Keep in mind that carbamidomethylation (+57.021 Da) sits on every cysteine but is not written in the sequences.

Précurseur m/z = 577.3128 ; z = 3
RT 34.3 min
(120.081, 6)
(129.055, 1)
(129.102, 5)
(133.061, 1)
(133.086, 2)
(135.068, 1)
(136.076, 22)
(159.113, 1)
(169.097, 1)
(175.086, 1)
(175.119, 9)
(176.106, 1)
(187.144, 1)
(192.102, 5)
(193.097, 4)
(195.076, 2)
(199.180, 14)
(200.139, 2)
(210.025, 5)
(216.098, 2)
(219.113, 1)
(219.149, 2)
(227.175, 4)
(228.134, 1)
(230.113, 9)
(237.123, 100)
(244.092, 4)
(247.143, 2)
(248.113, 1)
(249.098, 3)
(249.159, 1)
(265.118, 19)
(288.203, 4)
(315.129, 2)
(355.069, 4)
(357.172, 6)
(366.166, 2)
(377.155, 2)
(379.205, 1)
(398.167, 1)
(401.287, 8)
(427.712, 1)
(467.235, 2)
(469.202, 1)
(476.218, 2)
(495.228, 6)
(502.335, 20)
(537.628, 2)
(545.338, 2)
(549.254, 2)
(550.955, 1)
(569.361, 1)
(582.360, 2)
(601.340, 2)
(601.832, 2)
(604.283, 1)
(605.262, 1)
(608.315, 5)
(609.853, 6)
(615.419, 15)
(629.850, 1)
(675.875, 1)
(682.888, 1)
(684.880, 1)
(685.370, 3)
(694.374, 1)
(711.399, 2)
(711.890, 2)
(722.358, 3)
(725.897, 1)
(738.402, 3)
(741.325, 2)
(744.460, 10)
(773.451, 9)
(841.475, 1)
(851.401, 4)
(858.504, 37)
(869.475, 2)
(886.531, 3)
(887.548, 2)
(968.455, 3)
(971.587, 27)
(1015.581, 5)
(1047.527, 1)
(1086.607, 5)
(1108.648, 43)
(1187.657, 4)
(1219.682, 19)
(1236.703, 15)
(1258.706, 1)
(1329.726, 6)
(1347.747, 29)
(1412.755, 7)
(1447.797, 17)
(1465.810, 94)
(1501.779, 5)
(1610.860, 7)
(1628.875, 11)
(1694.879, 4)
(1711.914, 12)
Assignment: TYTQQHLNELTLLR - secure
Mods: none; Explained intensity: 76%; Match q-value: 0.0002; Observed mass: 1728.917 Da; Order not shown by the fragments: none
Labelled peaks: 136.076 [imm(Y)]; 175.119 [y1+]; 199.180 [int LL-CO]; 200.139 [int LN-CO]; 216.098 [int NE-CO]; 227.175 [int LL]; 228.134 [int LN]; 230.113 [int TQ]; 237.123 [a2+]; 244.092 [int NE]; 265.118 [b2+]; 288.203 [y2+]; 366.166 [b3+]; 401.287 [y3+]; 427.712 [b7-H2O++]; 476.218 [b4-H2O+]; 495.228 [int TQQH]; 502.335 [y4+]; 549.254 [b9-H2O++]; 605.262 [b5-NH3+]; 609.853 [y10-H2O++]; 615.419 [y5+]; 682.888 [y11++]; 741.325 [b6-H2O+]; 744.460 [y6+]; 841.475 [y7-NH3+]; 858.504 [y7+]; 968.455 [b8-H2O+]; 971.587 [y8+]; 1108.648 [y9+]; 1219.682 [y10-NH3+]; 1236.703 [y10+]; 1347.747 [y11-NH3+]; 1447.797 [y12-H2O+]; 1465.810 [y12+]; 1610.860 [y13-H2O+]; 1628.875 [y13+]

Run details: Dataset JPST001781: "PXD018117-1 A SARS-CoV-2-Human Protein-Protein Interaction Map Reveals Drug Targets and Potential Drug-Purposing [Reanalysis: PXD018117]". Proteins were cut into peptides with trypsin. Instrument used: Q Exactive Plus.